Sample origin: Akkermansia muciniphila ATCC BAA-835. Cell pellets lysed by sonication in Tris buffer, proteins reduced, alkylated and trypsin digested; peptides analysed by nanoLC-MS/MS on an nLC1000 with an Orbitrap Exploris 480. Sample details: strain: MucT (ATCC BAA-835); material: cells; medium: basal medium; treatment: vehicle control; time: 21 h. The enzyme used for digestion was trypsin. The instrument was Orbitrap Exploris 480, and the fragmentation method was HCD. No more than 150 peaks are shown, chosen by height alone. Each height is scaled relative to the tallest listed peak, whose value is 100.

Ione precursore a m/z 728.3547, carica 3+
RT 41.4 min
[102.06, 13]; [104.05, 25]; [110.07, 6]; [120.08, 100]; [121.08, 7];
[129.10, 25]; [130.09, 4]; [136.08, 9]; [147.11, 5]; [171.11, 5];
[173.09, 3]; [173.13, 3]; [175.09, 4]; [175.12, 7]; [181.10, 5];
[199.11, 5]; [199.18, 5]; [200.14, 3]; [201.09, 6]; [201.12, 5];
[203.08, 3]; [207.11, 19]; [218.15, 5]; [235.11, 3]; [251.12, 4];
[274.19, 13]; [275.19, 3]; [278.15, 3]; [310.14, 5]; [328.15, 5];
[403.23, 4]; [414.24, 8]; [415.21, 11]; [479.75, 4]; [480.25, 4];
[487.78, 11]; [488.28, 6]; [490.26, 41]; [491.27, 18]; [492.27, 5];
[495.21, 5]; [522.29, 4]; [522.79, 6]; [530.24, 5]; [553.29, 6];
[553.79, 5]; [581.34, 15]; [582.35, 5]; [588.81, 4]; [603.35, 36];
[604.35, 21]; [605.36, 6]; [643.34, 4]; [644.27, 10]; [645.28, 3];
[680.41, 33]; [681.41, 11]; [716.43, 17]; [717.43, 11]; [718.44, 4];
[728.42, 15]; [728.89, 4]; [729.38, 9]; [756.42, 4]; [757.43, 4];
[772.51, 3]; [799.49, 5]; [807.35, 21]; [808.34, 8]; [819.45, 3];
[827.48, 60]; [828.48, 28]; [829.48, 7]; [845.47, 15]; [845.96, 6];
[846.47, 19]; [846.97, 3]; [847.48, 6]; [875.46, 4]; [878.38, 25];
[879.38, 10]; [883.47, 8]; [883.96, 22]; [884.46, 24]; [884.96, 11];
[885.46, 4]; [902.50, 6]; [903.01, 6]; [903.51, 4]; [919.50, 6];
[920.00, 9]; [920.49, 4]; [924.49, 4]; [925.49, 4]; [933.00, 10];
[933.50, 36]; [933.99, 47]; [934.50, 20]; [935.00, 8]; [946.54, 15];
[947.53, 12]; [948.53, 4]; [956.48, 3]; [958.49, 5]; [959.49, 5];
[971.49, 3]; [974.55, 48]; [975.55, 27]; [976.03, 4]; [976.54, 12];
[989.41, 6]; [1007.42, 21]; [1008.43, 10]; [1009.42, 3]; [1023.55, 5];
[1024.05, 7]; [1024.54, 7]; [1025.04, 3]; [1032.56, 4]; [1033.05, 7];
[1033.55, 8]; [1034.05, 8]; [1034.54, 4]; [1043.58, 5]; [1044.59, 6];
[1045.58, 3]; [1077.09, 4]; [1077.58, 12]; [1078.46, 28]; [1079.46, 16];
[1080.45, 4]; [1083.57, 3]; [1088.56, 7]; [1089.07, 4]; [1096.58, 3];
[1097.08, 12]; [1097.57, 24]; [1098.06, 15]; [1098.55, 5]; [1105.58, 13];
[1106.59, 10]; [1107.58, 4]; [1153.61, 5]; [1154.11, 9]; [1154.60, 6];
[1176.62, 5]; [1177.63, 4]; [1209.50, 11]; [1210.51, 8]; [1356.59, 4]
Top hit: VRLPDVFFMAEAYNDHMK
Match confidence: 99%
Mods: none; Precursor error: +3.8 ppm; Cleavages seen: 12 of 17; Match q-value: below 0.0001; Protein match: Alpha amylase catalytic region (Amuc_1637, B2UM13); Location: 268-285; Organism: Akkermansia muciniphila; Measured neutral mass: 2182.042 Da; Order not fixed by the main ion series: V1-D5, Y13-N14
Peak assignments:
mz,ion
120.08,b2-NH3^2
827.48,b7
974.55,b8
680.41,b6
1078.46,y9
828.48,b7 isotope
975.55,b8 isotope
129.10,y1-H2O
104.05,imm(M)
878.38,y7
807.35,y6
1007.42,y8
207.11,int(AY-CO)
1079.46,y9 isotope
581.34,b5
102.06,imm(E)
1105.58,b9
1209.50,y10
681.41,b6 isotope
487.78,b8^2
415.21,y3
1106.59,b9 isotope
1008.43,y8 isotope
879.38,y7 isotope
136.08,imm(Y)
808.34,y6 isotope
414.24,b7^2
1210.51,y10 isotope
829.48,b7 2nd isotope
1088.56,b9-NH3
488.28,b8^2 isotope
989.41,y8-H2O
110.07,imm(H)
201.09,int(AE)
553.29,b9^2
147.11,y1
530.24,y4
799.49,a7
553.79,b9^2 isotope
582.35,b5 isotope
1176.62,b10
495.21,y8-H2O^2
1356.59,y11
1080.45,y9 2nd isotope
1177.63,b10 isotope
175.09,int(MA-CO)
588.81,b10^2
130.09,y1-NH3
1107.58,b9 2nd isotope
235.11,int(AY)
173.09,int(AE-CO)
203.08,int(MA)
278.15,y2
Probable co-eluting peptide: KAKDAELSDFIYRVEVPTELISEVR (4+, m/z 727.65): y1 175.12, b2 200.14, y2 274.19, y3 403.23, y4 490.26, y5 603.35, b6 643.34, y6 716.43, b7 756.42, y7 845.47, b9 958.49